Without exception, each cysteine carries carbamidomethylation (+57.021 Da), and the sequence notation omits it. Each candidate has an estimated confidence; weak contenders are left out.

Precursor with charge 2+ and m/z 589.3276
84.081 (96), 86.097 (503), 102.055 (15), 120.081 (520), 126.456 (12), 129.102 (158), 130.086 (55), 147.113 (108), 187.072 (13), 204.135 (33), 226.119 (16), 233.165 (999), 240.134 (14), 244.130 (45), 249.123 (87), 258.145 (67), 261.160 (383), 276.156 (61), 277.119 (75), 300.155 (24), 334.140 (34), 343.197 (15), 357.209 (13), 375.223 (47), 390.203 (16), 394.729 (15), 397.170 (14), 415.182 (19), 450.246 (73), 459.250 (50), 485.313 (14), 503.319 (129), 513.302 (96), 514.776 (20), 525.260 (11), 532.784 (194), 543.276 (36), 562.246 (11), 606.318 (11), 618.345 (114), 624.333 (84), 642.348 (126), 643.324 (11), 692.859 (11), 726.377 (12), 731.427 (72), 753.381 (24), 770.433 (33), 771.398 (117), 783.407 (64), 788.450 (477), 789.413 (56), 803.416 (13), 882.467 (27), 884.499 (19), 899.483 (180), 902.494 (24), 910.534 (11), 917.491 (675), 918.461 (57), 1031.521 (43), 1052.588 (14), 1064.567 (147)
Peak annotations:
147.113	y1 +K
276.156	y2 +E
375.223	y3 +V
503.319	y4 +K
618.345	y5 +D
731.427	y6 +L
788.450	y7 +G
394.729	y7^2
917.491	y8 +E
459.250	y8^2
1064.567	y9 +F
532.784	y9^2
261.160	b2 +LF
390.203	b3 +E
902.494	b8
129.102	y1-H2O
130.086	y1-NH3
258.145	y2-H2O
357.209	y3-H2O
770.433	y7-H2O
899.483	y8-H2O
450.246	y8-H2O^2
233.165	a2
187.072	int(EG)
244.130	int(DK)
249.123	int(FE-CO)
277.119	int(FE)
300.155	int(EGL)
334.140	int(FEG)
343.197	int(DKV)
415.182	int(EGLD)
84.081	K-NH3 immonium
86.097	L/I immonium
102.055	E immonium
120.081	F immonium
Sequence: LFEGLDKVEK, near certain, 99%
PTMs: none
Formula: C54H88N12O17
Calculated monoisotopic mass: 1176.6390 Da
Mass error: +1.4 ppm
Explained intensity: 85%
Bond coverage: 9 of 9
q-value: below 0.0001
From protein: Glutathione S-transferase omega-like 2 (SMACR_01776, A0A8S9A670)
Position in protein: 296-305
Protein's organism: Sordaria macrospora
Neutral mass: 1176.641 Da

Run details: The sample was taken from Sordaria macrospora. The sample: strain: R19027 (wild type); genotype: wild type; genome: PRJNA391581; material: mycelium; time: 7 days; medium: BMM liquid medium; method: trypsin digestion, pH 8. Enzyme used for proteolysis: trypsin.